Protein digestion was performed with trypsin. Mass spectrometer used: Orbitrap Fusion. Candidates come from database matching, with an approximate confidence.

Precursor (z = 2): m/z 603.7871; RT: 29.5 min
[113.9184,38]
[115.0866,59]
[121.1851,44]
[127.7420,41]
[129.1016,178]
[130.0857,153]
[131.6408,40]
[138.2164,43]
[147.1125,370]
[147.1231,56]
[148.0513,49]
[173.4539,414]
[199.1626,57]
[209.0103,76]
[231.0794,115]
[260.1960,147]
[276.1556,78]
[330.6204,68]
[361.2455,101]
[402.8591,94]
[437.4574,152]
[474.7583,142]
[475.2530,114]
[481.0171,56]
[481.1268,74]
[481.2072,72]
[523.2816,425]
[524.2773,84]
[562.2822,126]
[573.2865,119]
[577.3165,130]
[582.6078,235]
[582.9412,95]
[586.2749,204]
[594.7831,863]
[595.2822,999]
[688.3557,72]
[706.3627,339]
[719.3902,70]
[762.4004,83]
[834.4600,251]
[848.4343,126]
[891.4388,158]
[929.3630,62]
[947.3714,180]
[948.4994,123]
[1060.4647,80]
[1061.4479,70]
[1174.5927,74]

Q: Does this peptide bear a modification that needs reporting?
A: Yes, list carboxymethylation on C1.

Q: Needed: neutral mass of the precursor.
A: With 1.00728 as the proton mass, (m/z − 1.00728) × 2 = 1205.560 Da.

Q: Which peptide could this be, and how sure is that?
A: C[+58.0055]PNKESETIK 0.99

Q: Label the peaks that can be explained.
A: {"y1-18": 129.10, "y1-17": 130.09, "y1": 147.11, "a2": 231.08, "y2": 260.20, "y3": 361.25, "y8^2+": 474.76, "y9^2+": 523.28, "y5": 577.32, "prec-18^2+": 594.78, "prec-17^2+": 595.28, "y6-18": 688.36, "y6": 706.36, "y7": 834.46, "b8-18": 929.36, "b8": 947.37, "y8": 948.50, "b9": 1060.46}

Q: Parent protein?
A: Integrin beta-1 (Itgb1, P09055), residues 435 to 444.